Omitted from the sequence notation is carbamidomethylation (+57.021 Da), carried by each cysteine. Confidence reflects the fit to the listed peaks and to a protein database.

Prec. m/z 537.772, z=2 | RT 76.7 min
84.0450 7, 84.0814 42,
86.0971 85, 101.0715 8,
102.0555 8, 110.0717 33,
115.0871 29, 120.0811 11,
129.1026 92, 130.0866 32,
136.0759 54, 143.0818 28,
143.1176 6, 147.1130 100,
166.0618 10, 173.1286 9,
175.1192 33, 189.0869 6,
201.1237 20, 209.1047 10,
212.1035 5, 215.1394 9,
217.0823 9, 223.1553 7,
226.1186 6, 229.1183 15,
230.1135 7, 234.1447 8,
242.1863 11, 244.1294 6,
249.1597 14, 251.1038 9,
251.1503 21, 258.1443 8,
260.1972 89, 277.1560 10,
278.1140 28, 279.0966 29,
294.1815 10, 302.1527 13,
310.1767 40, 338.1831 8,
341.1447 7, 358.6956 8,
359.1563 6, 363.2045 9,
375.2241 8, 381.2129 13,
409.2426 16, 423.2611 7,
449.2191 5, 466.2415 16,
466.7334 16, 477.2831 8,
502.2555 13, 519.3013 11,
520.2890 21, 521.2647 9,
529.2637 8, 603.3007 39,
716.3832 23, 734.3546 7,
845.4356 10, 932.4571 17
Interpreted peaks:
175.1192 → y1 +R
338.1831 → y2 +Y
466.2415 → y3 +Q
603.3007 → y4 +H
302.1527 → y4^2
716.3832 → y5 +L
358.6956 → y5^2
845.4356 → y6 +E
932.4571 → y7 +S
466.7334 → y7^2
502.2555 → y8^2 +A
143.0818 → b2 +AA
230.1135 → b3 +S
359.1563 → b4 +E
449.2191 → y3-17
212.1035 → b3-18
341.1447 → b4-18
115.0871 → a2
84.0450 → imm. E-18
86.0971 → imm. L/I
101.0715 → imm. Q
102.0555 → imm. E
110.0717 → imm. H
136.0759 → imm. Y
Best match: AASELHQYR
Probability correct: 0.99
Mods: none
Monoisotopic mass: 1073.5254 Da
Bonds covered: 8 of 8
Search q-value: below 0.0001
Precursor neutral mass: 1073.529 Da
Stretches of unproven order: none

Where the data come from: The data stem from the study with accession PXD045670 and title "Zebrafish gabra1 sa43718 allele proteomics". The sample was obtained from Danio rerio. Cleavage enzyme: trypsin. For these measurements the instrument was Q Exactive.